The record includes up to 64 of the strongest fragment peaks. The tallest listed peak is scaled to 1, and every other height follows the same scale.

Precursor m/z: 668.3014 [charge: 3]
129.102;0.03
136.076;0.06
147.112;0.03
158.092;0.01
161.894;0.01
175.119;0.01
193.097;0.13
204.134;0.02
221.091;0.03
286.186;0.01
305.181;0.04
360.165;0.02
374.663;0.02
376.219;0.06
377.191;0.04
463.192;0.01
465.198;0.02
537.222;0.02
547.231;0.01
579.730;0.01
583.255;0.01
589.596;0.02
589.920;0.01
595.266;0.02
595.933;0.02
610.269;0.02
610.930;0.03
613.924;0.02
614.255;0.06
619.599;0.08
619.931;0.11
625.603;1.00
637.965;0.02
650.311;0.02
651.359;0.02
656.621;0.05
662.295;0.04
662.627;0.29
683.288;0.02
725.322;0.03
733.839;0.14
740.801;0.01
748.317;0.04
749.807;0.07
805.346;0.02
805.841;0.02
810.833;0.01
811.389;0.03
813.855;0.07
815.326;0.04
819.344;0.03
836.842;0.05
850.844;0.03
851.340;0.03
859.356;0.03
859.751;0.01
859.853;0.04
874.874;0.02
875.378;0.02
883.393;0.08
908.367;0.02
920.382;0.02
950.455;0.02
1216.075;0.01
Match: GYRC(cam)PNC(cam)QRC(cam)YNARK
Probability: 99%
Modifications: carbamidomethylation on C4, carbamidomethylation on C7 and carbamidomethylation on C10; Chemical formula: C80H127N31O24S3; Theoretical neutral mass: 2001.8832 Da; Precursor error: -0.4 ppm; Matched intensity: 39%; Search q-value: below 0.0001
Peaks accounted for: 129.102 = y1-H2O+ | 136.076 = immonium Y | 147.112 = y1+ | 193.097 = a2+ | 221.091 = b2+ | 286.186 = y2-NH3+ | 360.165 = b3-NH3+ | 374.663 = b6++ | 377.191 = b3+ | 537.222 = b4+ | 651.359 = y5+ | 662.295 = prec-H2O+++ | 662.627 = prec-NH3+++ | 725.322 = y11-NH3++ | 733.839 = y11++ | 748.317 = b6+ | 805.346 = y12-NH3++ | 805.841 = y12-NH3++ iso1 | 811.389 = y6+ | 813.855 = y12++ | 815.326 = b12++ | 850.844 = b13++ | 851.340 = b13++ iso1 | 883.393 = y13-NH3++ | 920.382 = b14-NH3++ | 950.455 = y7-NH3+

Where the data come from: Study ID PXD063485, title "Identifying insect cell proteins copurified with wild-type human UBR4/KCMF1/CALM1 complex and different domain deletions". Source species: Trichoplusia ni. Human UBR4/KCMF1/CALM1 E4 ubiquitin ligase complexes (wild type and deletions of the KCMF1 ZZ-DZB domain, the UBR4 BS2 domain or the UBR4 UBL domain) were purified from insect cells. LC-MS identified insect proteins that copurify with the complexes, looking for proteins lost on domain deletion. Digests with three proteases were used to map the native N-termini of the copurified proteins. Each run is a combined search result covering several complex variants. Experimental condition: strain: High Five cells; material: purified recombinant human UBR4/KCMF1/CALM1 complex with copurified insect proteins; extract: HisTrap affinity and size-exclusion purification. The protease here was trypsin. Data were collected with HCD fragmentation on Orbitrap Exploris 480.